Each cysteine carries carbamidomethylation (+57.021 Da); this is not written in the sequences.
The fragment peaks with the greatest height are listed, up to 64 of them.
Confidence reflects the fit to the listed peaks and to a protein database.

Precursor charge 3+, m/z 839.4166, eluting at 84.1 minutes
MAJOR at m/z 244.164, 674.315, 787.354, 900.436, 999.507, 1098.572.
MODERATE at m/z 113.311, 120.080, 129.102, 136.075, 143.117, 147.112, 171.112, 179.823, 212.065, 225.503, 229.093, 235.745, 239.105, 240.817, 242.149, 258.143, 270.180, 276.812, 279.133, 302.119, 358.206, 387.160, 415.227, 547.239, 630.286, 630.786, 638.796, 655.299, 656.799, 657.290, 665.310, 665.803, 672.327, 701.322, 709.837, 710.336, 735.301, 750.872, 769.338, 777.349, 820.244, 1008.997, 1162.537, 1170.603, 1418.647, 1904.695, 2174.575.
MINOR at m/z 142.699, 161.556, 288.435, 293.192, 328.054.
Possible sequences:
- NNGTIIRYDDNAAVVIDQEGNPK (99%)
Chemical formula: C106H170N32O39; Theoretical neutral mass: 2515.2303 Da; Bonds covered: 15 of 22; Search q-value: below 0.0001; Protein: Large ribosomal subunit protein uL14c (rpl14, P56792); Residues the ladder does not order: G3-T4, I6-D10, Q18-E19
Fragment matches: y1-H2O at 129.102, imm(Y) at 136.075, int. AV-CO at 143.117, y1 at 147.112, int. AV at 171.112, b2-NH3 at 212.065, b2 at 229.093, int. AAV at 242.149, y2 at 244.164, int. AVV at 270.180, y3 at 358.206, b4 at 387.160, y4 at 415.227, b11-NH3++ at 630.286, b11-NH3++ 13C at 630.786, b11++ at 638.796, y6-NH3 at 655.299, b12-H2O++ at 665.310, b12-NH3++ at 665.803, y6 at 672.327, b12++ at 674.315, b13-NH3++ at 701.322, b13++ at 709.837, b13++ 13C at 710.336, y7-H2O at 769.338, y7 at 787.354, y8 at 900.436, y9 at 999.507, y18++ at 1008.997, y10 at 1098.572, b10 at 1162.537, b13 at 1418.647

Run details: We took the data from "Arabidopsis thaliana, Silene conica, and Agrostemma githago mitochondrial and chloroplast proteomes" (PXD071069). The study asks how loss of mitochondrial tRNA and ribosomal protein genes has reshaped the mitochondrial translation machinery, by comparing proteomes of purified mitochondria, purified chloroplasts and total leaf tissue across flowering plants with different mitochondrial gene content. Two biological replicates were taken per species and sample type. This subset holds the Arabidopsis thaliana purified chloroplast replicates. Recorded for this sample: organism: Arabidopsis thaliana; strain: Col-0; material: purified chloroplasts from rosette leaves; time: about 9 weeks after sowing; medium: potting mix, short day (10 h light); extract: PreOmics iST lysis, S-trap tryptic digest. The proteins underwent trypsin digestion. Precursors were fragmented using HCD; instrument: Q Exactive HF.